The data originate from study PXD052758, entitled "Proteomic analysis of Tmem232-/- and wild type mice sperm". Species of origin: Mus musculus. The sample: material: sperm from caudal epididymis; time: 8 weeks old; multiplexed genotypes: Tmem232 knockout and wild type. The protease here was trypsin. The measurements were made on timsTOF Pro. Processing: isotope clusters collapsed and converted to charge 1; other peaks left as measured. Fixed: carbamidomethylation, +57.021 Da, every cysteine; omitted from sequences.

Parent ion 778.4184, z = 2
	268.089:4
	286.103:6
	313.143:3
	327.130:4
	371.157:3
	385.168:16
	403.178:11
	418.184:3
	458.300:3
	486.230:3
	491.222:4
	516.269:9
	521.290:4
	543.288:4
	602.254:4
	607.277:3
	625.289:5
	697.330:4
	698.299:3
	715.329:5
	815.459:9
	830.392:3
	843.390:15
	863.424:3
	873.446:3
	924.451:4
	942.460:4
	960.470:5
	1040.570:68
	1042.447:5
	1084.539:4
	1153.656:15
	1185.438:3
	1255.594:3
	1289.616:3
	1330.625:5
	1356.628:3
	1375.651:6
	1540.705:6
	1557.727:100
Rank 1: DSTVLPQEVELLGR
Confidence in the match: 0.90
PTMs: none; Molecular formula: C67H114N18O24; Bonds covered: 4 of 13; Organism: Mus musculus; Order not shown by the fragments: D1-V4, P6-Q7, E8-E10, L11-R14
Interpreted peaks: y9+ at 1040.570, b4-H2O+ at 385.168, y10+ at 1153.656, b4+ at 403.178, b5+ at 516.269, y7+ at 815.459, b3-H2O+ at 286.103, y4+ at 458.300